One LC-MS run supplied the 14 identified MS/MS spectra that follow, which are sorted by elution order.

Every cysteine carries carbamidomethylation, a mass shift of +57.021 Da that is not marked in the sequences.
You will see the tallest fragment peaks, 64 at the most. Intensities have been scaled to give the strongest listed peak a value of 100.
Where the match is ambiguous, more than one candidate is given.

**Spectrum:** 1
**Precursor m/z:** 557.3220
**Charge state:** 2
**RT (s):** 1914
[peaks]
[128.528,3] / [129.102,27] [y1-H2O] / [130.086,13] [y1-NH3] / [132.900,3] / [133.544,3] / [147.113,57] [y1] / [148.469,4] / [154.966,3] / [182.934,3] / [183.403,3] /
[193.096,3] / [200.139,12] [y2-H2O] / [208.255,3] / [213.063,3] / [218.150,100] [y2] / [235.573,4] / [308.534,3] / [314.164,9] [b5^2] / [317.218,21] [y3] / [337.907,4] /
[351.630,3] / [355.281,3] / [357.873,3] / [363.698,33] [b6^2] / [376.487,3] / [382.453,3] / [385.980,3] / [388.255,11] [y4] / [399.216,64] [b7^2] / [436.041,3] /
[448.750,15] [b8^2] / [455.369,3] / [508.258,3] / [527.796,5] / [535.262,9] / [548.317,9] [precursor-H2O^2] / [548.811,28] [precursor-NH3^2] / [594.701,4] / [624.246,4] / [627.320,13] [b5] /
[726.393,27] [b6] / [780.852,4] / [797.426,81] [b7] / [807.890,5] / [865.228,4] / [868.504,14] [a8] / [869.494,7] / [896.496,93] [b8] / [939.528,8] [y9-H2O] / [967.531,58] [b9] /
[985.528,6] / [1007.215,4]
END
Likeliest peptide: REQVNVAVAK [near certain]
Formula: C47H84N16O15
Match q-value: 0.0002
Neutral mass: 1112.629 Da

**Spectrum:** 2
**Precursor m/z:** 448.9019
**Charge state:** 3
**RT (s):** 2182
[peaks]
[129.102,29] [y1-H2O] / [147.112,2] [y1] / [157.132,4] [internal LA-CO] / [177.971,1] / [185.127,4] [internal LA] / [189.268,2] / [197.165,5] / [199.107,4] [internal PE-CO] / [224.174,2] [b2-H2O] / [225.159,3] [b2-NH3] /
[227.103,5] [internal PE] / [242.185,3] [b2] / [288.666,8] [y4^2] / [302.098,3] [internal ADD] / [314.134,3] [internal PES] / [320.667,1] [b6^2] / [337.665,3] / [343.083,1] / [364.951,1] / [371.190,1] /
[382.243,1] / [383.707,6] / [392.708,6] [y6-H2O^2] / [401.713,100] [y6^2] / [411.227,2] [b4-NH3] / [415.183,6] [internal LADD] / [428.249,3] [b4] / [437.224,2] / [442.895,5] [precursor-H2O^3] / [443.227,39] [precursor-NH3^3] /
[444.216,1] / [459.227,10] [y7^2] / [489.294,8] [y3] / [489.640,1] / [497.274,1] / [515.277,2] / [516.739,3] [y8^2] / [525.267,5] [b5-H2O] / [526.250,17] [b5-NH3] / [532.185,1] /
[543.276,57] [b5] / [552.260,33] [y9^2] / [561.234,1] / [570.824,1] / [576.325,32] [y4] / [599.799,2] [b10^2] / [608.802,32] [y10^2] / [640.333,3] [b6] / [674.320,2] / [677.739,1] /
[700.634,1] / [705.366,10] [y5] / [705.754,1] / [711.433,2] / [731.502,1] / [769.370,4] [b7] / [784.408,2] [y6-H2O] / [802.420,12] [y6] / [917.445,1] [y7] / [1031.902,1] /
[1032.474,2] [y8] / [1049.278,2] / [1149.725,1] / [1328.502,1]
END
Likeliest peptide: KLADDPESWRK [near certain]
Formula: C59H93N17O19
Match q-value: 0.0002
Neutral mass: 1343.684 Da

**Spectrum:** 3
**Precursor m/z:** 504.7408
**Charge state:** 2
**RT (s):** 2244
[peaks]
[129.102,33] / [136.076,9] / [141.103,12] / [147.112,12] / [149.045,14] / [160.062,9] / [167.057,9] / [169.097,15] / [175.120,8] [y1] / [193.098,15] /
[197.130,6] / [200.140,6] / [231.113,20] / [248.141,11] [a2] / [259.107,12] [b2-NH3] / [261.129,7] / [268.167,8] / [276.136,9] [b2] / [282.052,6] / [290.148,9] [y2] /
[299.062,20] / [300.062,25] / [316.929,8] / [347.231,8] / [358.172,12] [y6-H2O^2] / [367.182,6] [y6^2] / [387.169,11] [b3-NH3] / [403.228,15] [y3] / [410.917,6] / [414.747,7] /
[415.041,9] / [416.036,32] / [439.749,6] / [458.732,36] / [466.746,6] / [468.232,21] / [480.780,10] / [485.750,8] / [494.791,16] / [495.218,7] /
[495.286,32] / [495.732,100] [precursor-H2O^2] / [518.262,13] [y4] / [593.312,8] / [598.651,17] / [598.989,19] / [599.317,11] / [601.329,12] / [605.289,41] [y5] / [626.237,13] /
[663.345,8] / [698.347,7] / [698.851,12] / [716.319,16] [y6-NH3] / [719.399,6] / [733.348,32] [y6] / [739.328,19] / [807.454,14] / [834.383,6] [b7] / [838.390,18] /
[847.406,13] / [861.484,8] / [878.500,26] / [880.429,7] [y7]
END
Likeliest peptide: QFQSDIDR [near certain]
Formula: C42H65N13O16
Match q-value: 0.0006
Neutral mass: 1007.467 Da

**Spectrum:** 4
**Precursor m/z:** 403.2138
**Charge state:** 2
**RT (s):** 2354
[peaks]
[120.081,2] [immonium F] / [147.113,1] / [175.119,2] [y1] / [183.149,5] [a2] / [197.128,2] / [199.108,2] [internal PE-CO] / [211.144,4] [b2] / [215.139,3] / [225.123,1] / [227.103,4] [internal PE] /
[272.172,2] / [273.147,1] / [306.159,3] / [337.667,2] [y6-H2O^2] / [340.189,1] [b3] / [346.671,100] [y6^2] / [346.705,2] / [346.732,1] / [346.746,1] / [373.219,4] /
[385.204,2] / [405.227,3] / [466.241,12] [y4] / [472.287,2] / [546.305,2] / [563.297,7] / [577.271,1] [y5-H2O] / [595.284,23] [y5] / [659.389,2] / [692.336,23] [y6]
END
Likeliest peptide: LPEGSFR [very likely]
Formula: C36H56N10O11
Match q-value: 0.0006
Neutral mass: 804.413 Da

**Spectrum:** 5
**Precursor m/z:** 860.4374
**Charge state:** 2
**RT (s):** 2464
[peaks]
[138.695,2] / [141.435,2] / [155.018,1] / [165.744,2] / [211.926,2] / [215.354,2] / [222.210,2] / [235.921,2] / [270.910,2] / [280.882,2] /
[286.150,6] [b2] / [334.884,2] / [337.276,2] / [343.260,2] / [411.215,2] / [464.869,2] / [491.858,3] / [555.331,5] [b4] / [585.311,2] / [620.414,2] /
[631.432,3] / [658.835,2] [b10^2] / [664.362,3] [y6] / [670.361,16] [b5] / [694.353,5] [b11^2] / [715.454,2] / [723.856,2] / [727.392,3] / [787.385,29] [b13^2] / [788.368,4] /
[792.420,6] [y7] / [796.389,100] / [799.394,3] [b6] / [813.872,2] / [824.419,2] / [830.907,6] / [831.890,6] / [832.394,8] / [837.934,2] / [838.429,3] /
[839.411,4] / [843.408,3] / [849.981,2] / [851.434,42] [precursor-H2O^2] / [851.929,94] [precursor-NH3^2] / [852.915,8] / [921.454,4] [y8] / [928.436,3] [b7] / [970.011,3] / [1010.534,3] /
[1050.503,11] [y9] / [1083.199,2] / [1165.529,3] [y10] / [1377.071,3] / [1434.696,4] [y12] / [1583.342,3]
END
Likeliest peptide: REIRDEEQLFAGEK [near certain]
Formula: C73H118N22O26
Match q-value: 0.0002
Neutral mass: 1718.860 Da

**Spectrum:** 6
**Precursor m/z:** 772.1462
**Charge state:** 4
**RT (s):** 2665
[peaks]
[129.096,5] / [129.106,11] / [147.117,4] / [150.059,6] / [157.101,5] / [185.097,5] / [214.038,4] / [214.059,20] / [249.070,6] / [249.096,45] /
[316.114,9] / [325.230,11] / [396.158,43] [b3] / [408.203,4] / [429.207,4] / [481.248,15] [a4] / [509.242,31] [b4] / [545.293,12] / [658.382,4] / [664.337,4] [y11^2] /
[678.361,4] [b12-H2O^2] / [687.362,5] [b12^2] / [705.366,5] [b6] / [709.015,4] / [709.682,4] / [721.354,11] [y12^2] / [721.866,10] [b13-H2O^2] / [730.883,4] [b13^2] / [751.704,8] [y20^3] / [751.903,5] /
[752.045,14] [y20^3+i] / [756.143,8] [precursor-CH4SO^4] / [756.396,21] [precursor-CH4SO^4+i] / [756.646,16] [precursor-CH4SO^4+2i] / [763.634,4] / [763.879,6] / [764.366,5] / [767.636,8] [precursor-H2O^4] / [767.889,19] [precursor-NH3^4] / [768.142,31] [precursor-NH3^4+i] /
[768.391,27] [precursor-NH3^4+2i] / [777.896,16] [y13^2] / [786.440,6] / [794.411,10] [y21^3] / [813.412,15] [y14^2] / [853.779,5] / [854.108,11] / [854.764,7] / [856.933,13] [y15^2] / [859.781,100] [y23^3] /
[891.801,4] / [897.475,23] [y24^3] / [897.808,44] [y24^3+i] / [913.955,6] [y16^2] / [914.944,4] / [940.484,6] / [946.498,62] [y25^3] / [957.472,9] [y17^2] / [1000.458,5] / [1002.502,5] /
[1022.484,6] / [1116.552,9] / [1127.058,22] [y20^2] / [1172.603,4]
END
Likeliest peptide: TM(+15.99)FLPVKPLESNSALNSQNEHTEVQKK [very likely]
Formula: C133H217N37O45S
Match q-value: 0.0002
Neutral mass: 3084.556 Da

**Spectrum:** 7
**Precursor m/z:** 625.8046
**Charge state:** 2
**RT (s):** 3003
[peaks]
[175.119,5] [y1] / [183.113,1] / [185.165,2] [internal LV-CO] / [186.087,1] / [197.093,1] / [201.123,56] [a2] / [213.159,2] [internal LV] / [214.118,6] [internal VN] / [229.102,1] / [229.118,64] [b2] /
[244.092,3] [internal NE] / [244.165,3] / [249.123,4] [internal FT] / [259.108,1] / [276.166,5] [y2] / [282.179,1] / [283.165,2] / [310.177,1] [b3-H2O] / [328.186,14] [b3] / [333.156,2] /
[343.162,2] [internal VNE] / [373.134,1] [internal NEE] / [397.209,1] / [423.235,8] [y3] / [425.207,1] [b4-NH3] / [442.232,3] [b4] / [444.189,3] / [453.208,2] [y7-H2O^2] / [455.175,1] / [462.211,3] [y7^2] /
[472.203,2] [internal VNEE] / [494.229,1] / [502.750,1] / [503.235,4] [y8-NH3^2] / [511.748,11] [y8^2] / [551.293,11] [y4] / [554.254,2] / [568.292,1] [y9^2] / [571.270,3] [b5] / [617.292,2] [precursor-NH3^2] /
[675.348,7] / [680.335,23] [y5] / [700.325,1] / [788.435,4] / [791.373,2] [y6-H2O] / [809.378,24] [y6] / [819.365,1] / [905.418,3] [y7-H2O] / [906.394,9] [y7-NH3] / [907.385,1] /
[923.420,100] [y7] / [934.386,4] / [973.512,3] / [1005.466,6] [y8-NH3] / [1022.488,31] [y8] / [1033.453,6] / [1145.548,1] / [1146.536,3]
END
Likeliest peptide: DLVNEEQFTR [near certain]
Formula: C53H83N15O20
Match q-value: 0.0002
Neutral mass: 1249.595 Da

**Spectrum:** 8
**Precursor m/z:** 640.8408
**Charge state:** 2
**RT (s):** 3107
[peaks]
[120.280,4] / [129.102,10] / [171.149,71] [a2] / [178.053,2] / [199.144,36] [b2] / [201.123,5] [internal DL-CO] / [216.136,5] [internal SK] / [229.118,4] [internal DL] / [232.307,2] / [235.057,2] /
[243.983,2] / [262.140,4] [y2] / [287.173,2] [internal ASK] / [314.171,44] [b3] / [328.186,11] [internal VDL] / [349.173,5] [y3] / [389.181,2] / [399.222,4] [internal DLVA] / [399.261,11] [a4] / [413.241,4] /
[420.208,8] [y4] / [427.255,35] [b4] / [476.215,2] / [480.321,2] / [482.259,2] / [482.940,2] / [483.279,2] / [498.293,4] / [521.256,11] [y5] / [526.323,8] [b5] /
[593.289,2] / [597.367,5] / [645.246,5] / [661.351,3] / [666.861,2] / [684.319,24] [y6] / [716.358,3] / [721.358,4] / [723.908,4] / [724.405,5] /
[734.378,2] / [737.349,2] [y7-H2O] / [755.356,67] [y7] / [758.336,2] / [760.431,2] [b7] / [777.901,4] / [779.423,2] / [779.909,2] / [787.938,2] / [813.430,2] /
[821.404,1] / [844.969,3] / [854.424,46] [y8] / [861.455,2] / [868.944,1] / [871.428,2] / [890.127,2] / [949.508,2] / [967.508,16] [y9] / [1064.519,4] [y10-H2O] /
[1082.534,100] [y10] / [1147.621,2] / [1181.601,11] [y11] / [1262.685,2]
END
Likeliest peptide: VVDLVAYTASKD [near certain]
Formula: C57H93N13O20
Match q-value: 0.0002
Neutral mass: 1279.667 Da

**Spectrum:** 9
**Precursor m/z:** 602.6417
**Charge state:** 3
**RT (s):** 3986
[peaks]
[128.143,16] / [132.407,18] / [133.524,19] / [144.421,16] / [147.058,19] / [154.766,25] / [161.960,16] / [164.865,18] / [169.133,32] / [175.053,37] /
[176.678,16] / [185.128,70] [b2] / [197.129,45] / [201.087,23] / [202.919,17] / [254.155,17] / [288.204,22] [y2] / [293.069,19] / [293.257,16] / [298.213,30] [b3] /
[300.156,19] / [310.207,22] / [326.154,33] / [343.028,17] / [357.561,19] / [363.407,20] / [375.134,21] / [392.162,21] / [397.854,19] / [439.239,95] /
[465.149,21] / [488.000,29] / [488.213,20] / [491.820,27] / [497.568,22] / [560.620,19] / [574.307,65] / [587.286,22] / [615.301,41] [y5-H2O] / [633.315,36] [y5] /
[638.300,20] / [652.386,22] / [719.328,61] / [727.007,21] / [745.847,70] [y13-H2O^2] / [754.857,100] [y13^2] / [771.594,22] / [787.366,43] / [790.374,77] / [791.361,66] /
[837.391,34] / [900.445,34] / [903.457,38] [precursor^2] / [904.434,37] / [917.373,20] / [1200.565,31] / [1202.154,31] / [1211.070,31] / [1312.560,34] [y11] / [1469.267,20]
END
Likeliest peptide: ALIPVIDSCGFETDLR [very likely]
Formula: C79H128N20O26S
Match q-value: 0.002
Neutral mass: 1804.903 Da

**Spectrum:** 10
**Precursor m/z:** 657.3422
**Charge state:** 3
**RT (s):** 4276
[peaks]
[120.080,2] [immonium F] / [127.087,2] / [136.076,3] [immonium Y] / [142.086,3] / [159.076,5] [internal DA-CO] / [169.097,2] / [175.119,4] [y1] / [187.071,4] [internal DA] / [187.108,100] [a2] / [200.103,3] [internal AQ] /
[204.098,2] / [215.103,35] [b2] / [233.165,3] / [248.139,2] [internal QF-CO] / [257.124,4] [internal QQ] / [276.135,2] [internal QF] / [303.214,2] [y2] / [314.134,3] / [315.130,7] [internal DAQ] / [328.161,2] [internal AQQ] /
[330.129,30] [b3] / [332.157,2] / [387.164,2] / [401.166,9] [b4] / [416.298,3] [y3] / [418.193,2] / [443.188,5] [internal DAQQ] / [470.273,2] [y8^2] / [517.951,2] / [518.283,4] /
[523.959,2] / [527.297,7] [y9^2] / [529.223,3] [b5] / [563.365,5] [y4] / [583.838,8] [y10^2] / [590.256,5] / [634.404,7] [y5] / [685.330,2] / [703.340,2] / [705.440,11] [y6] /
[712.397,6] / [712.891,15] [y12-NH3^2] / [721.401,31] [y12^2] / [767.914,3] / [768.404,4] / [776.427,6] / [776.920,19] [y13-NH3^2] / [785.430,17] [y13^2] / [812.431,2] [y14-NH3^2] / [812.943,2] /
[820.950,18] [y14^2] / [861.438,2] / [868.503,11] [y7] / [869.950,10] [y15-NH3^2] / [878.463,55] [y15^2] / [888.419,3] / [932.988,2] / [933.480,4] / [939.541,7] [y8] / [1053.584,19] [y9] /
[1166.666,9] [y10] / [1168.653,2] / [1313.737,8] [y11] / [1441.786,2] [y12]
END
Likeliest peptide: DVDAQQFINAYAAFLKR [near certain]
Formula: C90H136N24O26
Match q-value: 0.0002
Neutral mass: 1969.005 Da

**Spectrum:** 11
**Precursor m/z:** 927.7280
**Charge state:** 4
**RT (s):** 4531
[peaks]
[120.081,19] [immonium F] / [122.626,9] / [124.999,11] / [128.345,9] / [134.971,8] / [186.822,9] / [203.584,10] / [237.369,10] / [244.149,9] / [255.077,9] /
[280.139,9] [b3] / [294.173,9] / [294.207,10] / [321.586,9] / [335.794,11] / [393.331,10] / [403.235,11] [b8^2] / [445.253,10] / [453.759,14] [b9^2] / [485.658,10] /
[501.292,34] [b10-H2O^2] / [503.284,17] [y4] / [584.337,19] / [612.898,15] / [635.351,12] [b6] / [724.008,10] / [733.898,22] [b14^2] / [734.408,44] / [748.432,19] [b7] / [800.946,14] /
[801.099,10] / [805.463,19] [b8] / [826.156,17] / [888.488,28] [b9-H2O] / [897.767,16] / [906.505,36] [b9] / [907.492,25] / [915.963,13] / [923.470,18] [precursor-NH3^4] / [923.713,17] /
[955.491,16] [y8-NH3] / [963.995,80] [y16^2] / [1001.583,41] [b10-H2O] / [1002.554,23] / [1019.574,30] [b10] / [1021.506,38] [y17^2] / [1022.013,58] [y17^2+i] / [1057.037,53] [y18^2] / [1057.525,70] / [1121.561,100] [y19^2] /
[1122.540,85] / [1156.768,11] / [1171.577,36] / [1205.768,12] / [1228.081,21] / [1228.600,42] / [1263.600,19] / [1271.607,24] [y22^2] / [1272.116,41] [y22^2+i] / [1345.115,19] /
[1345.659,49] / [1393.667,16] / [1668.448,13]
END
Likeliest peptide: AHALLEIGTIFSNVEADPDDPNRIFENLILENK [very likely]
Formula: C165H259N43O54
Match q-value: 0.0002
Neutral mass: 3706.883 Da

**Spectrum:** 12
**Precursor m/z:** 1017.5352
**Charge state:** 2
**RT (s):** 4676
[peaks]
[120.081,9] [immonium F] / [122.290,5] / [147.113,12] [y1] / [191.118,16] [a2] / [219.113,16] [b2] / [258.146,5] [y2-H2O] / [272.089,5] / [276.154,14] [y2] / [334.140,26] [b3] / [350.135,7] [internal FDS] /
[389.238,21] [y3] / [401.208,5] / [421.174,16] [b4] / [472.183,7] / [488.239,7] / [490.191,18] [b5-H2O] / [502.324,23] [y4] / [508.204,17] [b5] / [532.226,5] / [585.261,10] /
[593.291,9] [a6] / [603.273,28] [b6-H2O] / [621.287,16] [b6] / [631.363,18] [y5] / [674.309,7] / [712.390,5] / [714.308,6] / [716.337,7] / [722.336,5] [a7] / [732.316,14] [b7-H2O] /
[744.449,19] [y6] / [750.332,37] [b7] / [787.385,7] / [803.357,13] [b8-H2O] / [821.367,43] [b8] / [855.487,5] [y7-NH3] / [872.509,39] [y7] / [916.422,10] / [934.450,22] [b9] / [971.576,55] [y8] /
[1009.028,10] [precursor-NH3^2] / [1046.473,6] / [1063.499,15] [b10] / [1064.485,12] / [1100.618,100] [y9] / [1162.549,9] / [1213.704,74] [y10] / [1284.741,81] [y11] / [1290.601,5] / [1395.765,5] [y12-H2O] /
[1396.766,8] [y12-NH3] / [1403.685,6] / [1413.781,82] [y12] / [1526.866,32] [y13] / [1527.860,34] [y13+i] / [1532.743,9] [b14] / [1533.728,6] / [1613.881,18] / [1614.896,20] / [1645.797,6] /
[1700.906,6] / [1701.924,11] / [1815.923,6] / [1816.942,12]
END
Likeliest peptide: AFDSSLEALEVQLELLEK [near certain]
Formula: C91H148N20O32
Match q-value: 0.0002
Neutral mass: 2033.056 Da

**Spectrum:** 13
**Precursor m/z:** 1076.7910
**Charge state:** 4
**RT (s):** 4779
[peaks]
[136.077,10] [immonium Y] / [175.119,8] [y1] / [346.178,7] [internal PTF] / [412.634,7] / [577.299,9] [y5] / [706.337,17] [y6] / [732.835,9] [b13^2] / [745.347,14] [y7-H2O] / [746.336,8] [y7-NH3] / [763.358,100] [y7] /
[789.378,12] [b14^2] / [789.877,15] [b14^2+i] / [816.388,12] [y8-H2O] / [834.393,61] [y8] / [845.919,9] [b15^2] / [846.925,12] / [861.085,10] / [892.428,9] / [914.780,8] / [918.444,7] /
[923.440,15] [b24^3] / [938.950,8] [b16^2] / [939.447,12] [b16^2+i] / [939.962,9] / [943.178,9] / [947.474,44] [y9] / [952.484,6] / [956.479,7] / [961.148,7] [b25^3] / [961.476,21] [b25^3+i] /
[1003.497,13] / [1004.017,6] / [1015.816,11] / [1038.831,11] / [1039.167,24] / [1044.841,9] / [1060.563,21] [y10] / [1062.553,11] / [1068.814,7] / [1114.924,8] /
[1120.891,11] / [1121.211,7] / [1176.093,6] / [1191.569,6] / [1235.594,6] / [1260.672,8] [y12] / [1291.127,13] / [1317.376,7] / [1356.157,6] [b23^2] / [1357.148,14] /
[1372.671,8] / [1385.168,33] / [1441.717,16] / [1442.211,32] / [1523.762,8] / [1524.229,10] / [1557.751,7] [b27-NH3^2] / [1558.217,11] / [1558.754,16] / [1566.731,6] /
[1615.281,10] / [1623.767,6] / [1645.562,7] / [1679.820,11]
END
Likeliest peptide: LPDHMAPMESINQILWKPTFETMGLYSLLIAGEDTSVR [very likely]
Formula: C193H303N47O58S3
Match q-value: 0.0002
Neutral mass: 4303.135 Da

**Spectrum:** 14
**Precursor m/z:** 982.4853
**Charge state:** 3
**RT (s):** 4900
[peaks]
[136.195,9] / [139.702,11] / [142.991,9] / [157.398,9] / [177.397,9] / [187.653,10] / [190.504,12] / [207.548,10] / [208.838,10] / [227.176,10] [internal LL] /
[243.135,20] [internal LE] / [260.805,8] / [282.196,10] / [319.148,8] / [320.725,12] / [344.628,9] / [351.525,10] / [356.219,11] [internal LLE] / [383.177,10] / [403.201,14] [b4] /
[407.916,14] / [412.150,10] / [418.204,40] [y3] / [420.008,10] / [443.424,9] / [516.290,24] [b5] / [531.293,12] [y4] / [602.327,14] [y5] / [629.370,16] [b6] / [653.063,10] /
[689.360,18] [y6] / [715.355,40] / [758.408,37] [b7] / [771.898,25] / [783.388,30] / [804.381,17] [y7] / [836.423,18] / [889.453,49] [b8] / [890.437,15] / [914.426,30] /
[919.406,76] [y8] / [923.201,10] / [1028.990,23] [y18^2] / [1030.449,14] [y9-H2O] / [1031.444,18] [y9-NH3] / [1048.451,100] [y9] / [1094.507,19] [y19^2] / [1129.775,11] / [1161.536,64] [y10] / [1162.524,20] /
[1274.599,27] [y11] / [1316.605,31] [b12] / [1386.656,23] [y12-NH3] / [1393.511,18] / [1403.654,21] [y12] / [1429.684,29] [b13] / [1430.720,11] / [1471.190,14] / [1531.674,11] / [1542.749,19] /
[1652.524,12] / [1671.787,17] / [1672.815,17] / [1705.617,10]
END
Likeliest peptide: ITGMLLEMPNSELLELLEDDSALNER [near certain]
Formula: C125H209N31O46S2
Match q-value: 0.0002
Neutral mass: 2944.434 Da

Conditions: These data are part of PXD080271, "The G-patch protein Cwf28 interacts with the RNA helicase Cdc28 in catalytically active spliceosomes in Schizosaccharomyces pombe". The analysed material came from Schizosaccharomyces pombe. Tandem affinity purification of Cwf28-TAP complexes; DTT reduction, iodoacetamide alkylation, overnight trypsin digestion, C18 microtip cleanup; nanoLC C18 60-min gradient on Orbitrap Elite, DDA Top15 HCD; technical duplicates; MaxQuant iBAQ. Experimental condition: strain: h- cwf28-TAP::KanMX4; genotype: Cwf28 C-terminally TAP-tagged; material: tandem affinity purification eluate from cells; treatment: bait: Cwf28-TAP; medium: YE + 5S, 32 °C; extract: tandem affinity purification, tryptic digest. Digestion was done with trypsin. Fragmentation: HCD; instrument: LTQ Orbitrap Elite.